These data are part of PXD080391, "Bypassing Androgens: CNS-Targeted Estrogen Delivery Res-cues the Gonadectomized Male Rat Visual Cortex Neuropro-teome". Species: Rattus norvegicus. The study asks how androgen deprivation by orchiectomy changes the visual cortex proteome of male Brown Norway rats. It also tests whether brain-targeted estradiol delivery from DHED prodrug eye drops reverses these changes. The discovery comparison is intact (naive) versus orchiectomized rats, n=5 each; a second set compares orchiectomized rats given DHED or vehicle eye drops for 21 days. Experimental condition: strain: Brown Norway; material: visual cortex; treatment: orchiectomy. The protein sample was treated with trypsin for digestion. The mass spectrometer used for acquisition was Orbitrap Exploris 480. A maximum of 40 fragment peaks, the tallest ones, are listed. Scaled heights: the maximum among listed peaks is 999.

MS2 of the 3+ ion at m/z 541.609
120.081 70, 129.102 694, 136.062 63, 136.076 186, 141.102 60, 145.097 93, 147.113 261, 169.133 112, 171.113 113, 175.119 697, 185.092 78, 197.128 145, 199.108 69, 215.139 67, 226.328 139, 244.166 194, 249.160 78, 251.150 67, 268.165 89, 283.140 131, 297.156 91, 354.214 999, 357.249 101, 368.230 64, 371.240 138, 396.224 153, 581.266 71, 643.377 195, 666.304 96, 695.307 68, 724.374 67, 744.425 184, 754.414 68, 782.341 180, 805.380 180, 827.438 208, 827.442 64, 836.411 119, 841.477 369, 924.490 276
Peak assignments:
y1 +K: 147.113
y6: 643.377
y7 +T: 744.425
y8 +P: 841.477
b5: 581.266
b6 +N: 695.307
b7 +S: 782.341
y1-H2O: 129.102
Peptide: HKDAENSPTTPANLK, 90%
Modified residues: none
Formula: C68H111N21O25
Backbone bonds with an ion: 6 of 14
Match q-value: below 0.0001
Order taken from the database: H1-E5, T10-L14